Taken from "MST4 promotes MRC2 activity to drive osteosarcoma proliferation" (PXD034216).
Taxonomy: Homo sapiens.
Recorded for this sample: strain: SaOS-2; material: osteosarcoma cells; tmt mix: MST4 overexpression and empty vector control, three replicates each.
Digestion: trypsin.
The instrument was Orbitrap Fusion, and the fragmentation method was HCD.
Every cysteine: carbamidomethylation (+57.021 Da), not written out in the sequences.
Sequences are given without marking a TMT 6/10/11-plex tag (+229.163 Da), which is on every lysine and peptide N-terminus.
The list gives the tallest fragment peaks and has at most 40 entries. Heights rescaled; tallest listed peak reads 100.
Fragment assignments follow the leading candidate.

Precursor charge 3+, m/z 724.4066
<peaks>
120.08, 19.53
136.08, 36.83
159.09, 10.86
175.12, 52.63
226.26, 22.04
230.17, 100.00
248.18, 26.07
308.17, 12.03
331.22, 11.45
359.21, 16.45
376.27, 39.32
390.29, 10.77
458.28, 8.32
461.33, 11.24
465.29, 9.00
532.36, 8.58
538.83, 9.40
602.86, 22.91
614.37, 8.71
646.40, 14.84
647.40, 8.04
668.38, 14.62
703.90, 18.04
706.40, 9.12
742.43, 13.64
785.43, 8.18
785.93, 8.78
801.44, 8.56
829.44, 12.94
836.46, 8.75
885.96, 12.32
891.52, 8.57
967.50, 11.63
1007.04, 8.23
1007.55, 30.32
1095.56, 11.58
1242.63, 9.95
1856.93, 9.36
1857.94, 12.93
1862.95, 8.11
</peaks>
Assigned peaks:
y(1) +R: 175.12
y(7): 836.46
y(8) +M: 967.50
y(9) +Q: 1095.56
y(10) +F: 1242.63
b(1) +E: 359.21
b(2) +V: 458.28
b(4)(2+) +NK: 465.29
b(5)(2+) +F: 538.83
b(6)(2+) +Q: 602.86
b(7)(2+) +M: 668.38
b(8)(2+) +A: 703.90
b(9)(2+) +Y: 785.43
b(11)(2+) +SN: 885.96
a(1): 331.22
Imm-F: 120.08
Imm-Y: 136.08
cleaved tag: 230.17
b(9)(2+) 13C: 785.93
Suggested sequence: EVNKFQMAYSNLLR
Confidence: almost certain, 99%
Competing matches: none
Modifications: only the fixed ones
Mass error: +0.2 ppm
Matched intensity: 57%
Bond coverage: 10 of 13
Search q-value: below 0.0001
Source protein: Signal recognition particle 14 kDa protein (SRP14, P37108)
Residues the ladder does not order: N3-K4, S10-N11